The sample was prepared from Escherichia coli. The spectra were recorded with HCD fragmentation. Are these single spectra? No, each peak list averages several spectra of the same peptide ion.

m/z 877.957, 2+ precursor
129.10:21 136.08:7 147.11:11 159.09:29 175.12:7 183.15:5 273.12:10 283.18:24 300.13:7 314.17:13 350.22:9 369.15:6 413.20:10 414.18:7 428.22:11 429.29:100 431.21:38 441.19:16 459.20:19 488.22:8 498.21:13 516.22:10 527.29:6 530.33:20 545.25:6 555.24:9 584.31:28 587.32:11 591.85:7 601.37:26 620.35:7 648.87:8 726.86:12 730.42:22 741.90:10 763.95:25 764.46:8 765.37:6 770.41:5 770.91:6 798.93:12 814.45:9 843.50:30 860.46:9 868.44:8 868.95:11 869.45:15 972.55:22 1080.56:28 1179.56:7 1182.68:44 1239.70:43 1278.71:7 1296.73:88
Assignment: GTGGWGGPLELEATPGKK - firm, 99%
PTMs: none
Calculated monoisotopic mass: 1753.8999 Da
Matched intensity: 76%
Bond coverage: 13 of 17
Fragment assignments: 147.11 y1; 429.29 y4; 530.33 y5; 601.37 y6; 730.42 y7; 843.50 y8; 972.55 y9; 1182.68 y11; 591.85 y11++; 1239.70 y12; 620.35 y12++; 1296.73 y13; 648.87 y13++; 741.90 y14++; 770.41 y15++; 798.93 y16++; 273.12 b4; 459.20 b5; 516.22 b6; 129.10 y1-H2O; 1278.71 y13-H2O; 441.19 b5-H2O; 498.21 b6-H2O; 555.24 b7-H2O; 765.37 b9-H2O; 431.21 a5; 488.22 a6; 868.95 precursor-H2O++; 869.45 precursor-NH3++; 283.18 internal PGK; 314.17 internal LEA; 159.09 imm. W; 770.91 y15++ isotope